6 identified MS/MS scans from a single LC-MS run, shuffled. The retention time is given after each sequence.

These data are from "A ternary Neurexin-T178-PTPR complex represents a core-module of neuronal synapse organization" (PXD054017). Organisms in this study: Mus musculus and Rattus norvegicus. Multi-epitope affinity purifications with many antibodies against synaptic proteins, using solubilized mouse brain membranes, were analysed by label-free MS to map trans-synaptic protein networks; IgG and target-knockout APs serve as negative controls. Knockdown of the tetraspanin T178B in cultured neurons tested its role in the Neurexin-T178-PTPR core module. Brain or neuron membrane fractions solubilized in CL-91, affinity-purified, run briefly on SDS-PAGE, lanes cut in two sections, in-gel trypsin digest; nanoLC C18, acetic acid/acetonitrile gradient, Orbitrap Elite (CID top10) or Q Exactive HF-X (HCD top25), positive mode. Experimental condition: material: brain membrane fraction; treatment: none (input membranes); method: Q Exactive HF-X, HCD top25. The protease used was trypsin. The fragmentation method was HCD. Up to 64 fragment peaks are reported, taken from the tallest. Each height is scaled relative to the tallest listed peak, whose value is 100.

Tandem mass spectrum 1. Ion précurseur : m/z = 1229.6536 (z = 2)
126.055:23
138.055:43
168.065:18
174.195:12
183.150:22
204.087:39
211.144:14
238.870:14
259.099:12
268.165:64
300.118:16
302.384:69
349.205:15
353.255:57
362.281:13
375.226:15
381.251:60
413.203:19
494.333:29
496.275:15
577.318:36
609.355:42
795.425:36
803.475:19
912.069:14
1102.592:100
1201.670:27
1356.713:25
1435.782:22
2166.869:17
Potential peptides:
* PLGILDADLDSFVPSDLITTIDK: near certain
Fragment annotation:
m/z 183.15: a2
m/z 211.14: b2
m/z 268.17: b3
m/z 300.12: PSD internal
m/z 353.26: a4
m/z 375.23: y3
m/z 381.25: b4
m/z 413.20: PSDL internal
m/z 494.33: b5
m/z 577.32: y5
m/z 609.36: b6
m/z 795.43: b8
m/z 803.48: y7
m/z 1102.59: y10
m/z 1201.67: y11
m/z 1356.71: b13
m/z 1435.78: y13
RT (min): 145.0

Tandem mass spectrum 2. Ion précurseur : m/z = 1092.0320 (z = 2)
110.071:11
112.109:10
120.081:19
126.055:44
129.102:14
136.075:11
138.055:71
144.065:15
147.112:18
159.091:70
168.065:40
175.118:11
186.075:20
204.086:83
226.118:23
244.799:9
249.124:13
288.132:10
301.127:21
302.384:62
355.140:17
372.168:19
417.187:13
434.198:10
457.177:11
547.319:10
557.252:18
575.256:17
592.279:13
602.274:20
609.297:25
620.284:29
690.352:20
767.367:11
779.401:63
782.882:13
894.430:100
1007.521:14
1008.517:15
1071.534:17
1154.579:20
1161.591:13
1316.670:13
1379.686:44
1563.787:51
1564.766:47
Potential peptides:
* FTWNAPSPQFIN[+0.9840]GINQGYK: near certain
Fragment annotation:
m/z 120.08: imm. F
m/z 129.10: y1-H2O
m/z 136.08: imm. Y
m/z 147.11: y1
m/z 159.09: imm. W
m/z 226.12: PQ internal
m/z 249.12: b2
m/z 288.13: TW internal
m/z 301.13: WN internal
m/z 372.17: WNA internal
m/z 417.19: b3-H2O
m/z 592.28: y5-NH3
m/z 602.27: b5-H2O
m/z 609.30: y5
m/z 620.28: b5
m/z 690.35: y12++
m/z 779.40: y7
m/z 894.43: y8
m/z 1007.52: y9
m/z 1008.52: y9 isotope
m/z 1154.58: y10
m/z 1379.69: y12
m/z 1563.79: y14
m/z 1564.77: y14 isotope
RT (min): 114.6

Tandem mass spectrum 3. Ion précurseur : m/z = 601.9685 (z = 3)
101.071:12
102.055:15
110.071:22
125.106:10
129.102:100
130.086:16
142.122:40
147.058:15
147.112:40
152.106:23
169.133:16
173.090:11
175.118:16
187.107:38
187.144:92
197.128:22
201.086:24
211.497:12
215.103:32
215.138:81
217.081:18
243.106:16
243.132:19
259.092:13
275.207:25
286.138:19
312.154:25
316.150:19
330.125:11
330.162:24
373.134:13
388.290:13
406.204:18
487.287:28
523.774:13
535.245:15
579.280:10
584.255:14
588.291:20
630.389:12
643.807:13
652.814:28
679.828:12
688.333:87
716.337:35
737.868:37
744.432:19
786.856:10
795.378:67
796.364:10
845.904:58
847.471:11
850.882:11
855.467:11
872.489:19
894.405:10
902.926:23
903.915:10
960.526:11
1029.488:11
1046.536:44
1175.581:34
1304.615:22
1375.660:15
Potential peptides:
* LTDVAEEC[+71.0371]QNNQLKK: very likely
Fragment annotation:
m/z 101.07: imm. Q
m/z 102.06: imm. E
m/z 129.10: y1-H2O
m/z 130.09: y1-NH3
m/z 147.11: y1
m/z 173.09: AE-CO internal
m/z 187.11: DV-CO internal
m/z 187.14: a2
m/z 197.13: b2-H2O
m/z 201.09: AE internal
m/z 215.10: DV internal
m/z 215.14: b2
m/z 217.08: TD internal
m/z 243.11: QN internal
m/z 259.09: EE internal
m/z 275.21: y2
m/z 286.14: DVA internal
m/z 312.15: b3-H2O
m/z 316.15: TDV internal
m/z 330.13: AEE internal
m/z 330.16: b3
m/z 388.29: y3
m/z 523.77: y8++
m/z 588.29: y9++
m/z 630.39: y5
m/z 643.81: y10-H2O++
m/z 652.81: y10++
m/z 679.83: y11-NH3++
m/z 688.33: y11++
m/z 737.87: y12++
m/z 744.43: y6
m/z 795.38: y13++
m/z 845.90: y14++
m/z 855.47: y7-NH3
m/z 872.49: y7
m/z 1046.54: y8
m/z 1175.58: y9
m/z 1304.62: y10
m/z 1375.66: y11
RT (min): 43.2

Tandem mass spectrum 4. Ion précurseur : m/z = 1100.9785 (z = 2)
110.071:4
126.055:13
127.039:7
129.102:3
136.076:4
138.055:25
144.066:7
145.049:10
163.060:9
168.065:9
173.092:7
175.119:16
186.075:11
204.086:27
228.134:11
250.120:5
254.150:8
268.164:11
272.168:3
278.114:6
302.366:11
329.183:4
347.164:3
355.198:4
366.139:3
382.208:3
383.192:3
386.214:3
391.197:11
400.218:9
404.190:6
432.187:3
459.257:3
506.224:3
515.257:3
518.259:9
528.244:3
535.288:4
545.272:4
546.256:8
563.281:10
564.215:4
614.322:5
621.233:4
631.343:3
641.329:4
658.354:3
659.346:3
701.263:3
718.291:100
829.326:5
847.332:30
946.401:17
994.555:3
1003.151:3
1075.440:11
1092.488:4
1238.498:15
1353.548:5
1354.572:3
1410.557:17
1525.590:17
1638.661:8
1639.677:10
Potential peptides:
* ATLNYLN[+0.9840]GDYEVEPGC[+57.0215]GGDR: near certain
Fragment annotation:
m/z 136.08: imm. Y
m/z 173.09: b2
m/z 175.12: y1
m/z 228.13: LN internal
m/z 250.12: NY-CO internal
m/z 268.16: b3-H2O
m/z 278.11: NY internal
m/z 329.18: TLN internal
m/z 347.16: y3
m/z 382.21: b4-H2O
m/z 383.19: b4-NH3
m/z 391.20: LNY internal
m/z 400.22: b4
m/z 404.19: y4
m/z 506.22: NYLN[+0.9840] internal
m/z 535.29: a5
m/z 545.27: b5-H2O
m/z 546.26: b5-NH3
m/z 563.28: b5
m/z 564.22: y5
m/z 621.23: y6
m/z 658.35: b6-H2O
m/z 659.35: b6-NH3
m/z 701.26: y7-NH3
m/z 718.29: y7
m/z 829.33: y8-H2O
m/z 847.33: y8
m/z 946.40: y9
m/z 1075.44: y10
m/z 1238.50: y11
m/z 1353.55: y12
m/z 1354.57: y12 isotope
m/z 1410.56: y13
m/z 1525.59: y14
m/z 1638.66: y15
m/z 1639.68: y15 isotope
RT (min): 90.9

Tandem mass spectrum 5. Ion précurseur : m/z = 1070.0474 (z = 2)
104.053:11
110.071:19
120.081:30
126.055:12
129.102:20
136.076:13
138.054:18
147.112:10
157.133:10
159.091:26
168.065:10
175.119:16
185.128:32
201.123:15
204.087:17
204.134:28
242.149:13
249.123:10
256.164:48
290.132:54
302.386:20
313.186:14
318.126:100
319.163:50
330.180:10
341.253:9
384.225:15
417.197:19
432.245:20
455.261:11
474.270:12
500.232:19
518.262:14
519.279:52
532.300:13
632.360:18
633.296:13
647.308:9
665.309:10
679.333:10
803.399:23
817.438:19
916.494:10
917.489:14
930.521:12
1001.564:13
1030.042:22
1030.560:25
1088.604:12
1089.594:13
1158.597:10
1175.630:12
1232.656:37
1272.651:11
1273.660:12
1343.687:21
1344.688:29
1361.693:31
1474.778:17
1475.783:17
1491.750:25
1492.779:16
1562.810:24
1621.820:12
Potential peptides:
* MWVTFLEGSSALNALSLN[+0.9840]GK: near certain
Fragment annotation:
m/z 104.05: imm. M
m/z 120.08: imm. F
m/z 129.10: y1-H2O
m/z 147.11: y1
m/z 157.13: AL-CO internal
m/z 159.09: imm. W
m/z 185.13: AL internal
m/z 201.12: VT internal
m/z 204.13: y2
m/z 249.12: TF internal
m/z 290.13: a2
m/z 318.13: b2
m/z 319.16: y3
m/z 417.20: b3
m/z 432.25: y4
m/z 500.23: b4-H2O
m/z 519.28: y5
m/z 632.36: y6
m/z 647.31: b5-H2O
m/z 665.31: b5
m/z 817.44: y8
m/z 930.52: y9
m/z 1001.56: y10
m/z 1088.60: y11
m/z 1089.59: y11 isotope
m/z 1158.60: y12-NH3
m/z 1175.63: y12
m/z 1232.66: y13
m/z 1343.69: y14-H2O
m/z 1344.69: y14-NH3
m/z 1361.69: y14
m/z 1474.78: y15
m/z 1475.78: y15 isotope
m/z 1621.82: y16
RT (min): 137.4

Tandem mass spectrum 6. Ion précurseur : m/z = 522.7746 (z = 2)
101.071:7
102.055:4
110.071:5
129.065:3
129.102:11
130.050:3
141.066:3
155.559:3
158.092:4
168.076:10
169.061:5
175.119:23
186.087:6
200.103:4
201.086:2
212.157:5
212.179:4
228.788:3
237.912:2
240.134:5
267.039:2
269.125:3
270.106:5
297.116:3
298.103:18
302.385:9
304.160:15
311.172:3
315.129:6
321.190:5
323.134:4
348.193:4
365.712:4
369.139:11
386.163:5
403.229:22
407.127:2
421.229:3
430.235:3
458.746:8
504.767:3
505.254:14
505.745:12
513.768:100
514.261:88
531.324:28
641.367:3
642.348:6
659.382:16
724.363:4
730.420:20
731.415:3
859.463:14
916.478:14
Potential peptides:
* QGEAQKVER: near certain
Fragment annotation:
m/z 101.07: a1
m/z 102.06: imm. E
m/z 158.09: a2
m/z 168.08: b2-H2O
m/z 169.06: b2-NH3
m/z 175.12: y1
m/z 186.09: b2
m/z 200.10: AQ internal
m/z 201.09: EA internal
m/z 297.12: b3-H2O
m/z 298.10: b3-NH3
m/z 304.16: y2
m/z 315.13: b3
m/z 321.19: y5-H2O++
m/z 365.71: y6++
m/z 369.14: b4-NH3
m/z 386.16: b4
m/z 403.23: y3
m/z 421.23: y7-H2O++
m/z 430.24: y7++
m/z 458.75: y8++
m/z 513.77: precursor-H2O++
m/z 514.26: precursor-NH3++
m/z 531.32: y4
m/z 641.37: y5-H2O
m/z 642.35: y5-NH3
m/z 659.38: y5
m/z 724.36: b7-NH3
m/z 730.42: y6
m/z 731.42: y6 isotope
m/z 859.46: y7
m/z 916.48: y8
RT (min): 15.2